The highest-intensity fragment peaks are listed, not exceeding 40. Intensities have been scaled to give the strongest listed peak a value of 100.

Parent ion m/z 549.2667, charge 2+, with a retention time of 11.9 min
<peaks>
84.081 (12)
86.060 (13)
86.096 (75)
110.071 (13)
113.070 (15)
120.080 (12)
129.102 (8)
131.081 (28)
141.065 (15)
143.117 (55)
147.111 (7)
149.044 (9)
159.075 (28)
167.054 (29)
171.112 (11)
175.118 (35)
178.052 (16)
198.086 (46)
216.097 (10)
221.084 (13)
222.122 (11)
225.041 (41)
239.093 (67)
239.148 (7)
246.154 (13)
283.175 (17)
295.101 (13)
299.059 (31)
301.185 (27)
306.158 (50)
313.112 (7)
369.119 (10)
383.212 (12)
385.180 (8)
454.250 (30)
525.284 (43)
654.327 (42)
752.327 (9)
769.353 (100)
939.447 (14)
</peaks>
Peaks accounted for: [(175.118, "y1 +R"), (246.154, "y2 +A"), (383.212, "y3 +H"), (454.250, "y4 +A"), (525.284, "y5 +A"), (654.327, "y6 +E"), (769.353, "y7 +D"), (385.180, "y7 2+"), (939.447, "y9 +GI"), (159.075, "b2 +GT"), (216.097, "b3 +G"), (752.327, "y7-NH3"), (141.065, "b2-H2O"), (198.086, "b3-H2O"), (131.081, "a2"), (143.117, "internal-GI-CO"), (171.112, "internal-GI"), (86.096, "imm. L/I"), (110.071, "imm. H")]
Possible sequences: {"GTGIDEAAHAR": 0.99}
Modified residues: none | Molecular formula: C44H72N16O17 | Share of listed intensity explained: 59% | Bonds covered: 9 of 10 | Source protein: Nicotinate-nucleotide--dimethylbenzimidazole phosphoribosyltransferase (cobT, A0A0K2GCC8) | Residues: 203-213 | Taxon: Nitrospira moscoviensis | Order not shown by the fragments: G1-T2

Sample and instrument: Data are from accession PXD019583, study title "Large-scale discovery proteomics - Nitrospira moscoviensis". Material from Nitrospira moscoviensis was analysed. Conditions of this sample: run type: fraction series; strain: M-1; genome: NZ_CP011801.1; material: cells; medium: NOB mineral salts medium with nitrite; setting: membrane bioreactor, steady state; extract: soluble protein fraction, high pH reversed-phase fractionated; fraction: high pH fraction 1. The proteins underwent trypsin digestion. The spectra were recorded on Q Exactive.